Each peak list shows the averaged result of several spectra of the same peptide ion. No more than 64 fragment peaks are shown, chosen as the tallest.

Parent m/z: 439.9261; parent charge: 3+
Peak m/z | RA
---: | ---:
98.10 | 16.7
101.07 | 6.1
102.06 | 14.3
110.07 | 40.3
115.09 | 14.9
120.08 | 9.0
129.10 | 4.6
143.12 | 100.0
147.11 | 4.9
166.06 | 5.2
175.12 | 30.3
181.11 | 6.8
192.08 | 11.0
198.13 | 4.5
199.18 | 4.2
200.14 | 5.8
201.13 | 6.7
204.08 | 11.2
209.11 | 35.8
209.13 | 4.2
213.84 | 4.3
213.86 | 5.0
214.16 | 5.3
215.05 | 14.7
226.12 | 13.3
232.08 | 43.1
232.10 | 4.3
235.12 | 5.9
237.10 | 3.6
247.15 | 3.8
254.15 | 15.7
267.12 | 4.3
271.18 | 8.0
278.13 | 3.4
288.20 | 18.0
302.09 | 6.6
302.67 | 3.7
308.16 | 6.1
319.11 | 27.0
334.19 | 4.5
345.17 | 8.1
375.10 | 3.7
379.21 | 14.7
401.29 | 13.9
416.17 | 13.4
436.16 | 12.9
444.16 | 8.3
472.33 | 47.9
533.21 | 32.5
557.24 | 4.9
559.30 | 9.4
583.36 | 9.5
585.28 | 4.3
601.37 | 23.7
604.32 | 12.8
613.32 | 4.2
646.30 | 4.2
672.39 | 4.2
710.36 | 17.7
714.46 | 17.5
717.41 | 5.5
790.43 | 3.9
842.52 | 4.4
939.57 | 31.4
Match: (+57.02)-LAHPQLEALLR
Certainty: low, 55%
Other candidates: LAH(+57.02)PQLEALLR (low, 45%)
The site of the modification is ambiguous.
Source protein: Exopolyphosphatase (ppx, P0AFL6)
Location: 354-364
Protein's organism: Escherichia coli
Ions assigned under the best match:
y_1: 175.12
y_2: 288.20
y_3: 401.29
y_4: 472.33
y_5: 601.37
y_6: 714.46
y_7: 842.52
y_8: 939.57
b_3: 379.21
b_5: 604.32
b_5^2+: 302.67
b_6: 717.41
y_2-NH3: 271.18
y_5-H2O: 583.36
a_1: 143.12
a_2: 214.16
int(AH-CO): 181.11
int(PQ-CO): 198.13
int(AH): 209.11
int(PQ): 226.12
int(HP): 235.12
imm Q: 101.07
imm E: 102.06
imm H: 110.07

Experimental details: Sample from Escherichia coli. Fragmentation by HCD.